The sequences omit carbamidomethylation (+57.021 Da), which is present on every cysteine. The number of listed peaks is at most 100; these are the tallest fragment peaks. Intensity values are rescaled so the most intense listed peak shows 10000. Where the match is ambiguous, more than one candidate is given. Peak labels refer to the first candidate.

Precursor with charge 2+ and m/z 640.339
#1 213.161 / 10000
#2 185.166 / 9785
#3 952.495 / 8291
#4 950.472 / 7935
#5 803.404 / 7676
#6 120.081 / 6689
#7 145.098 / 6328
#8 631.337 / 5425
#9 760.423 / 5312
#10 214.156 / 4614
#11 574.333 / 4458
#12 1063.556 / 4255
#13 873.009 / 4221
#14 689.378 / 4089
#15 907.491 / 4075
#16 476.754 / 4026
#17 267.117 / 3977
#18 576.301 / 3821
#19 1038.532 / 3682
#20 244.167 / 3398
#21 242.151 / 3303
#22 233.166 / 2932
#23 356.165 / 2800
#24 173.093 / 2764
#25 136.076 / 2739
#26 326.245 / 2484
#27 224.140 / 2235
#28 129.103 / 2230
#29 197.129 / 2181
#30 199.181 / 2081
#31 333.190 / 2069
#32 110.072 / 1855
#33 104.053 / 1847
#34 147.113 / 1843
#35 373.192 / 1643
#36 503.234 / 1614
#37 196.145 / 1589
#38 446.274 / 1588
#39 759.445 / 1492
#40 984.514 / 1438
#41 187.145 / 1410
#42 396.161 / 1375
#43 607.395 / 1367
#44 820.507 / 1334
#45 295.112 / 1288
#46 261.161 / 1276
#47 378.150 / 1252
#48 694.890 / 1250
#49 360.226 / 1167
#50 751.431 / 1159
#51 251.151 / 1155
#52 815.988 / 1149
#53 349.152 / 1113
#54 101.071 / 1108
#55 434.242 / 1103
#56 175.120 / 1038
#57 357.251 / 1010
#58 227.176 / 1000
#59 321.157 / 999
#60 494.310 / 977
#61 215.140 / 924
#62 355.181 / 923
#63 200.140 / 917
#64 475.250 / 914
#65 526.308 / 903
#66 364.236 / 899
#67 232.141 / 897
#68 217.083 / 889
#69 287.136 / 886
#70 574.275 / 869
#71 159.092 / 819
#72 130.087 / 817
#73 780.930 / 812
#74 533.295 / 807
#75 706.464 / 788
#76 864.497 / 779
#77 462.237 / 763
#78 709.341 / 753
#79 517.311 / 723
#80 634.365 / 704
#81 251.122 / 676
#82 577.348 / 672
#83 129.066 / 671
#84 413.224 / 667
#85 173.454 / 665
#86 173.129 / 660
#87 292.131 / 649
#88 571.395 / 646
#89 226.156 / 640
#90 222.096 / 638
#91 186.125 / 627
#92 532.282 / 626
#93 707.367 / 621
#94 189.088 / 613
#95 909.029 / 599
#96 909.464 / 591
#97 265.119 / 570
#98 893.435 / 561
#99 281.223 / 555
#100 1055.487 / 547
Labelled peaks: 147.113 is y1 +K, 360.226 is y3 +NV, 475.250 is y4 +D, 576.301 is y5 +T, 760.423 is y7 +AI, 907.491 is y8 +F, 1038.532 is y9 +M, 242.151 is b2 +QL, 373.192 is b3 +M, 129.103 is y1-H2O, 130.087 is y1-NH3, 224.140 is b2-H2O, 355.181 is b3-H2O, 356.165 is b3-NH3, 503.234 is b4-NH3, 574.275 is b5-NH3, 101.071 is a1, 214.156 is a2, 631.337 is precursor-H2O²⁺, 104.053 is immonium M, 120.081 is immonium F
Peptide: QLMFAITDNVK
Confidence in the match: confident
Other possibilities: none in contention
Mods: none | Chemical formula: C57H94N14O17S | Theoretical neutral mass: 1278.6642 Da | Explained intensity: 27% | Backbone bonds with an ion: 7 of 10 | Observed mass: 1278.663 Da
Likely co-fragmented peptide: TANLLREEGLNVIHLPK, charge 3, m/z 639.70; its peaks: 173.093 is b2, 244.167 is y2, 287.136 is b3, 357.251 is y3, 494.310 is y4, 607.395 is y5, 706.464 is y6, 820.507 is y7, 984.514 is b9

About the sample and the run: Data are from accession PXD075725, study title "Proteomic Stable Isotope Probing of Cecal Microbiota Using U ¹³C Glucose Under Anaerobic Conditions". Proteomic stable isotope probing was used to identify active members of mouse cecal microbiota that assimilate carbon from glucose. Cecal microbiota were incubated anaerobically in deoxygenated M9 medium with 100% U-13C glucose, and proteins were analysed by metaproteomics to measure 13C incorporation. Recorded for this sample: organism: mouse cecal microbiota; treatment: 100% U-13C glucose labelling; medium: deoxygenated M9 medium with 0.3 g/L sodium thioglycolate; setting: anaerobic incubation. The digest was prepared with trypsin. Spectra from Orbitrap Fusion Lumos, fragmentation method HCD.